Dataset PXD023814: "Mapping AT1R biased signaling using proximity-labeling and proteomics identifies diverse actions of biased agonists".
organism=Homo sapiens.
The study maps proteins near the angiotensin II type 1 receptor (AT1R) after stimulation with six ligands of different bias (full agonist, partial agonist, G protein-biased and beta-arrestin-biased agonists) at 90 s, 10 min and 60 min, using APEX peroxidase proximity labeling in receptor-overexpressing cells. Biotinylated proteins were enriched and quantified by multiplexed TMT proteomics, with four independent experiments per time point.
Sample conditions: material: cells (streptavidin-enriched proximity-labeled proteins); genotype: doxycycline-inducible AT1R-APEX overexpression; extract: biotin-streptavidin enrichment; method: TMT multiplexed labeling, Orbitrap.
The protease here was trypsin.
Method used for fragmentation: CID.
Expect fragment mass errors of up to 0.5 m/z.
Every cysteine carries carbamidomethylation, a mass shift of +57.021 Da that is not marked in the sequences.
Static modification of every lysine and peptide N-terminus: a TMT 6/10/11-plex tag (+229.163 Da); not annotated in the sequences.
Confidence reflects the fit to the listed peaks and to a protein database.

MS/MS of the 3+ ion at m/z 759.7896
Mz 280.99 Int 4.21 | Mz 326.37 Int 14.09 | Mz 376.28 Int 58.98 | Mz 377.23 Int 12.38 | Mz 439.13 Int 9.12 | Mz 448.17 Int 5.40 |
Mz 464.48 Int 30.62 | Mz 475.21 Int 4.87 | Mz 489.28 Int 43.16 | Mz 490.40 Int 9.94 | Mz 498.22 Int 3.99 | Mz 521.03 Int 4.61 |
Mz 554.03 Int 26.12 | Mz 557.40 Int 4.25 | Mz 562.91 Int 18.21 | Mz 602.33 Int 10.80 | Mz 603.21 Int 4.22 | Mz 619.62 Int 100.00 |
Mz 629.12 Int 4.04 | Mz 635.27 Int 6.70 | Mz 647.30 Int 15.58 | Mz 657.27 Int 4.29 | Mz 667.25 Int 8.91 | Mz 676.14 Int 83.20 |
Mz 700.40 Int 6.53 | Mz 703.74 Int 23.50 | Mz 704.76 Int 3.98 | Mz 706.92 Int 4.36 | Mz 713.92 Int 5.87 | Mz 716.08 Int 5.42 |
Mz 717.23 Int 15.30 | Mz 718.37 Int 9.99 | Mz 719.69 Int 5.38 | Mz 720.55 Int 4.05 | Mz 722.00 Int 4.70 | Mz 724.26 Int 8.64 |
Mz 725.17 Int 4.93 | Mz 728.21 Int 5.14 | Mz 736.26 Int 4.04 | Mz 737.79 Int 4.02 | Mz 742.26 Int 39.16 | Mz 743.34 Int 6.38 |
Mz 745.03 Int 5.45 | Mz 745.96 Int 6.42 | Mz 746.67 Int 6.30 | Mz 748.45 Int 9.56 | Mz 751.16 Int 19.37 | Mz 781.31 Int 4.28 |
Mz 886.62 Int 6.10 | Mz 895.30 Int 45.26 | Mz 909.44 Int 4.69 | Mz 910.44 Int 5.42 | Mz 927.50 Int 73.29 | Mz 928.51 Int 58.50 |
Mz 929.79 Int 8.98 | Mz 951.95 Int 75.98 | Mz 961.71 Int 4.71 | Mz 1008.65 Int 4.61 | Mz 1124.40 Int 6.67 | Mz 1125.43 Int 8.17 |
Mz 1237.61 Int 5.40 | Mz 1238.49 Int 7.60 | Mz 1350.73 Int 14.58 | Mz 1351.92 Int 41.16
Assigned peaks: 376.28 (y1), 489.28 (y2), 602.33 (y3), 717.23 (y4), 927.50 (y6), 464.48 (y6^2), 448.17 (b2), 1124.40 (b8), 562.91 (b8^2), 1237.61 (b9), 619.62 (b9^2), 1350.73 (b10), 676.14 (b10^2), 724.26 (b11^2), 895.30 (b14^2), 951.95 (b15^2), 700.40 (y4-NH3), 909.44 (y6-H2O), 910.44 (y6-NH3), 667.25 (b10-H2O^2 or b10-NH3^2), 377.23 (y1+i), 490.40 (y2+i), 603.21 (y3+i)
Putative peptide: AFLEGFTELLPIDLIK (confidence 0.99)
Chemical formula: C104[13C]8H179N19[15N]2O28
Monoisotopic mass: 2276.3438 Da
Matched intensity: 60%
Bonds covered: 9 of 15
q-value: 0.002
Source protein: E3 ubiquitin-protein ligase NEDD4-like (NEDD4L, Q96PU5)
Protein's organism: Homo sapiens
Measured neutral mass: 2276.347 Da
Specificity: one end was not made by the enzyme
Stretches of unproven order: A1-F2, L3-E8